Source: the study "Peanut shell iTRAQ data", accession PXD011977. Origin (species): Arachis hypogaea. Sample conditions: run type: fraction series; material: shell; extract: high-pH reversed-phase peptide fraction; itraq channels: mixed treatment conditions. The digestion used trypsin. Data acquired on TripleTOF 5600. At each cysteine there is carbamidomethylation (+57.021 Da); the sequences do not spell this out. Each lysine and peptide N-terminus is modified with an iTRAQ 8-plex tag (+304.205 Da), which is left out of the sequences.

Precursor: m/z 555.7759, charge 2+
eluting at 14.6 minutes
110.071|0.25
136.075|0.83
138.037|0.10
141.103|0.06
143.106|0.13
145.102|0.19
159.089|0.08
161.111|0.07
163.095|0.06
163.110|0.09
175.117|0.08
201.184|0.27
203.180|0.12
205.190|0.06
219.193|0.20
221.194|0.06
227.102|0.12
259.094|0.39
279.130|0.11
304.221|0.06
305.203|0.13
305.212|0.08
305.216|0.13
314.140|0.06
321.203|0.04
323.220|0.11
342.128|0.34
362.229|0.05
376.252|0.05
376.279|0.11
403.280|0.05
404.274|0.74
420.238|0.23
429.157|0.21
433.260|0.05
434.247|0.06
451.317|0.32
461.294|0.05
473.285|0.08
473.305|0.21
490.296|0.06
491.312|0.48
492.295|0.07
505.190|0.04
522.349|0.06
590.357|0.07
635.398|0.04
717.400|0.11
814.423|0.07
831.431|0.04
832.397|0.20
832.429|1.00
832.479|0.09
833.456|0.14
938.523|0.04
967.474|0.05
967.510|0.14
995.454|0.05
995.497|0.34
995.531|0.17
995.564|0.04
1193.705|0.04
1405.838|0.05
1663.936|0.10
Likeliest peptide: VSPEDYP [confident, 99%]
Modifications: only the fixed ones | Chemical formula: C43[13C]7H75N10[15N]O17 | Theoretical neutral mass: 1109.5548 Da | Precursor mass error: -15.8 ppm | Matched intensity: 48% | Bonds covered: 5 of 6 | Protein match: NAD-dependent epimerase/dehydratase domain-containing protein (Ahy_B02g058827, A0A445AFH3) | Position in protein: 391-397 | Neutral mass: 1109.537 Da | Order not fixed by the main ion series: P3-E4
Matched peaks:
* 279.130 = y(2)
* 404.274 = b(1)
* 491.312 = b(2)
* 717.400 = b(4)
* 832.429 = b(5)
* 995.497 = b(6)
* 505.190 = y(4)-H2O
* 473.305 = b(2)-H2O
* 814.423 = b(5)-H2O
* 376.279 = a(1)
* 227.102 = int. PE
* 342.128 = int. PED
* 429.157 = int. SPED
* 136.075 = Y immonium
* 305.212 = whole tag